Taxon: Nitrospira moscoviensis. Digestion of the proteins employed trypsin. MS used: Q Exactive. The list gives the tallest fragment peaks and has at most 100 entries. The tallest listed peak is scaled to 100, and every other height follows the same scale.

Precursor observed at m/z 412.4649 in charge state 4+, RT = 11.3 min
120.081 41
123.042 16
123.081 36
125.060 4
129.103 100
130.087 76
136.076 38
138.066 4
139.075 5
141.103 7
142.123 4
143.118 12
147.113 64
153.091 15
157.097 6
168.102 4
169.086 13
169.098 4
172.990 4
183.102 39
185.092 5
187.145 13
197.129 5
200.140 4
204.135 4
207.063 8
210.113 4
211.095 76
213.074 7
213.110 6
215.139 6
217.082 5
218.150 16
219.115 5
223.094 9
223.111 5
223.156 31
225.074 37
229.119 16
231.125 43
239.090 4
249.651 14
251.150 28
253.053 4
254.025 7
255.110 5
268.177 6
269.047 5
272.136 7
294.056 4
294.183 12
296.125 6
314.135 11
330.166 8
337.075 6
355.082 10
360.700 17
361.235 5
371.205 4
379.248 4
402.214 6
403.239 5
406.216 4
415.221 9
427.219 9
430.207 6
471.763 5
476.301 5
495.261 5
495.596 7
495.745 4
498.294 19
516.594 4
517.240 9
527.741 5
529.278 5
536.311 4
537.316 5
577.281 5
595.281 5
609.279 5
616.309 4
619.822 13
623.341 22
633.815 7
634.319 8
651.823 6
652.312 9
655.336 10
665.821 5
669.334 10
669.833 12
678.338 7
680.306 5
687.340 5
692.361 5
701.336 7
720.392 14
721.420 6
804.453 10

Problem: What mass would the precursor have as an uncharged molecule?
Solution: The value is 1645.830 Da, the product of (m/z − 1.00728) and 4.

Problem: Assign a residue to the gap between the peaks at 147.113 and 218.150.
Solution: They sit 71.037 apart, and that matches alanine (A) (residue mass 71.037).

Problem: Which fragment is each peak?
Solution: y1 147.113 | y2 218.150 | y13+++ 516.594 | b3 371.205 | b5 529.278 | b6 616.309 | b10++ 577.281 | y1-H2O 129.103 | y1-NH3 130.087 | y2-H2O 200.140 | imm(Y) 136.076

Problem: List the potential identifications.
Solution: VDRSASYM[Oxidation]ARYIAK
Chance of being right: 99%
Other contenders: none in contention

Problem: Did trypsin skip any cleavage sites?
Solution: The missed-cleavage count is 2, with no cut after R3 and R10.

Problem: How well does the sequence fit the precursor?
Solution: Theoretical m/z = 412.4634, thus error = +3.6 ppm.

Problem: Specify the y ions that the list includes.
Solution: y1, y2 and y13.

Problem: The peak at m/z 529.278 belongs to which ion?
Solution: The peak at m/z 529.278 comes from b5, that is, the first 5 residues (VDRSA), charge 1+.